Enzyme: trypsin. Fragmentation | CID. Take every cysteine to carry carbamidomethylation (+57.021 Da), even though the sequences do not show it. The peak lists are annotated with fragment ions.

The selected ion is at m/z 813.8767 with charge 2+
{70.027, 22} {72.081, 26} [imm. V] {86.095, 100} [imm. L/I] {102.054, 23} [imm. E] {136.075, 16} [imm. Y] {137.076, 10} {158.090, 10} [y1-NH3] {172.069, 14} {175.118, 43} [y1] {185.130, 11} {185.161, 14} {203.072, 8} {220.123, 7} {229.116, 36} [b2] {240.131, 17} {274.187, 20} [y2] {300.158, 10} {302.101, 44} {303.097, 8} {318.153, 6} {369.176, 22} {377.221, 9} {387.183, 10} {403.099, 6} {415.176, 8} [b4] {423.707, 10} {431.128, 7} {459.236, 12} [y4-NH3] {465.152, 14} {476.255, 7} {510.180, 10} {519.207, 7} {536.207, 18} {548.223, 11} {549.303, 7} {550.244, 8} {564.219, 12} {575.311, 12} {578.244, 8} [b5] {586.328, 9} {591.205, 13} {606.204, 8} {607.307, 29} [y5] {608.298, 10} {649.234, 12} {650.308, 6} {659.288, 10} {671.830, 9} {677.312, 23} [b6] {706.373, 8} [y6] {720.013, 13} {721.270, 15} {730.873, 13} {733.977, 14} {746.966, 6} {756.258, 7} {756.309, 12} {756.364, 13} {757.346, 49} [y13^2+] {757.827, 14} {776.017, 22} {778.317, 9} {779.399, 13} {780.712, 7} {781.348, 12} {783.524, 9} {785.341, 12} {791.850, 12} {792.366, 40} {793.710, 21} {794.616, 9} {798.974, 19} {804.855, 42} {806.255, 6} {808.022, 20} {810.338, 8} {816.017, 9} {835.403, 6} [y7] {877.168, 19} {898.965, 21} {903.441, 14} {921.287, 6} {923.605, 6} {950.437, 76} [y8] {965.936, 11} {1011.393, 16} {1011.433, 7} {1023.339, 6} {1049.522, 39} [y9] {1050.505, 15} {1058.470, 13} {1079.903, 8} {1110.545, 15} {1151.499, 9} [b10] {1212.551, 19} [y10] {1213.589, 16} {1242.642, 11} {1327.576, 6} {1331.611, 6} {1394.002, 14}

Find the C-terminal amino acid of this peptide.
Arginine (R).

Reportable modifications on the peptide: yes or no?
Yes, as follows: deamidation on N2.

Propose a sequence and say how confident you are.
{"IN[Deamidated]GEYVDEVMMAVR": "almost certain, 98%"}

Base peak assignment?
m/z 86.095 is imm. L/I: the immonium ion of leucine or isoleucine.

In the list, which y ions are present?
y1, y2, y5, y6, y7, y8, y9, y10 and y13.

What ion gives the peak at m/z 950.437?
m/z 950.437 is due to y8, that is, the last 8 residues (DEVMMAVR), charge 1+.

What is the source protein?
Acetyl transferase (hat-1, I3R862), residues 229 to 242.